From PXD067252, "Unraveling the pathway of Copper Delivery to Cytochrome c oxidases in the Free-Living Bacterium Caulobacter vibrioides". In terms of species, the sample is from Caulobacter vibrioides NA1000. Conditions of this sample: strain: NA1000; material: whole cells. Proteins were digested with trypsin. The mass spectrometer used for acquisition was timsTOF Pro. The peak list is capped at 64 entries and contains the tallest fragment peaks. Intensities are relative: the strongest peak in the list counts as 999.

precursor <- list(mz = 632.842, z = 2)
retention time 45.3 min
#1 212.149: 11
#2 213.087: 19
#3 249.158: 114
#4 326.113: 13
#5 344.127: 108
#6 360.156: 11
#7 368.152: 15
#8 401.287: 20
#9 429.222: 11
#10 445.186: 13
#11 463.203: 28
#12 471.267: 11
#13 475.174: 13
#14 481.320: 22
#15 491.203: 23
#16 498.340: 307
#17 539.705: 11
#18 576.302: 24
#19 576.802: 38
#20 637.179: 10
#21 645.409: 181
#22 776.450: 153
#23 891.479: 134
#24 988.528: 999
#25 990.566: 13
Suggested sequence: LYPDMFPLIR
Est. probability: 99%
Molecular formula: C61H93N13O14S
Monoisotopic mass: 1263.6686 Da
Matched intensity: 90%
Bonds covered: 7 of 9
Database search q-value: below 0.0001
Protein: DUF1993 domain-containing protein (CCNA_03769, A0A0H3CD32)
Residues: 46-55
Organism: Caulobacter vibrioides
Residues whose order the peaks leave open: L8-R10
Assignments: 213.087 is int. PD, 249.158 is a2, 344.127 is int. PDM, 401.287 is y3, 481.320 is y4-NH3, 498.340 is y4, 576.302 is y9 2+, 645.409 is y5, 776.450 is y6, 891.479 is y7, 988.528 is y8